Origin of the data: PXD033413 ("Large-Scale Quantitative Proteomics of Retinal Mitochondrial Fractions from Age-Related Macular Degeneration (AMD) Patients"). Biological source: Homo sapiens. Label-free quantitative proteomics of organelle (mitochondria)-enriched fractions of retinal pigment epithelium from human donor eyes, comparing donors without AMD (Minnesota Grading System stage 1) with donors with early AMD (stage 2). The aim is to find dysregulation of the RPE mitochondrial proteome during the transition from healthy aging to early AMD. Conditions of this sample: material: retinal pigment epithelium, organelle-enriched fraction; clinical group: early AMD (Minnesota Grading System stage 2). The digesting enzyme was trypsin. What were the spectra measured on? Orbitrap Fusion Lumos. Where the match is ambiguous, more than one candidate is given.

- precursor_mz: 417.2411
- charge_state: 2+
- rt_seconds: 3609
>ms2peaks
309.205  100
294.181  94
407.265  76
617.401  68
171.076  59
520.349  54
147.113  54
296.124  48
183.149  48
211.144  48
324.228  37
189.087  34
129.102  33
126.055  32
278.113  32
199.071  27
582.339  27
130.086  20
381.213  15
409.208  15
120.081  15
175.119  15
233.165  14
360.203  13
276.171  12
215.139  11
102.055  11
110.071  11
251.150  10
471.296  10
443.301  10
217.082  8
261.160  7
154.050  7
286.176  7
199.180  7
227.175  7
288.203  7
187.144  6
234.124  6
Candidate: ESPLLFK - 0.99
PTMs: none | Elemental formula: C40H64N8O11 | Calculated monoisotopic mass: 832.4695 Da | Error: -2.2 ppm | Bonds covered: 5 of 6 | Neutral mass: 832.468 Da | Residues the ladder does not order: E1-S2
Assigned peaks: 102.055 a1, 120.081 immonium F, 129.102 y1-H2O, 130.086 y1-NH3, 147.113 y1, 183.149 internal PL-CO, 189.087 a2, 199.071 b2-H2O, 199.180 internal LL-CO, 211.144 internal PL, 217.082 b2, 227.175 internal LL, 233.165 internal LF-CO, 261.160 internal LF, 276.171 y2-H2O, 294.181 y2, 296.124 b3-H2O, 309.205 y5 2+, 324.228 internal PLL, 407.265 y3, 409.208 b4-H2O, 471.296 internal PLLF, 520.349 y4, 617.401 y5